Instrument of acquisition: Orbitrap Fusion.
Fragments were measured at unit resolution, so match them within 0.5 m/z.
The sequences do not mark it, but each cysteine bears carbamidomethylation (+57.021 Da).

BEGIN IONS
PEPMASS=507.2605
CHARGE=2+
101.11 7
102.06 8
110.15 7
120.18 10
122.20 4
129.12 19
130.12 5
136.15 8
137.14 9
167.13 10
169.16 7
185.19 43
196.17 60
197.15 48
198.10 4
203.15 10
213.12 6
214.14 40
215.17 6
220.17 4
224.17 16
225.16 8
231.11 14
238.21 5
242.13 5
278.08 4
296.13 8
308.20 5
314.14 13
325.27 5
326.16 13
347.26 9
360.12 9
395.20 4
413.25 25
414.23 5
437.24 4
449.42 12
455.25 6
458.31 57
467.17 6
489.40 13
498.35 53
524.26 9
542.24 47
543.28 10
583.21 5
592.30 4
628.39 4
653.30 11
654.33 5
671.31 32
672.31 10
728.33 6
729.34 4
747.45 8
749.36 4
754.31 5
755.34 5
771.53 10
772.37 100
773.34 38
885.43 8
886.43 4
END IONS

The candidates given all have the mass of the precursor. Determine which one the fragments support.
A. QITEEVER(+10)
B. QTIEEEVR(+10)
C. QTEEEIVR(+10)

Choice A, QITEEVER(+10).

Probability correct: 99%
Assignments:
- y1, 185.19
- y2, 314.14
- y3, 413.25
- y4, 542.24
- y5, 671.31
- y6, 772.37
- y7, 885.43
- b2, 242.13
- y1-H2O, 167.13
- y2-H2O, 296.13
- y3-H2O, 395.20
- y4-H2O, 524.26
- y5-H2O, 653.30
- y6-H2O, 754.31
- b2-H2O, 224.17
- b3-H2O, 325.27
- b3-NH3, 326.16
- b4-NH3, 455.25
- b5-H2O, 583.21
- a1, 101.11
- a2, 214.14
- parent-H2O 2+, 498.35
- y3 isotope, 414.23
- y4 isotope, 543.28
- y5 isotope, 672.31
- y6 isotope, 773.34
- y7 isotope, 886.43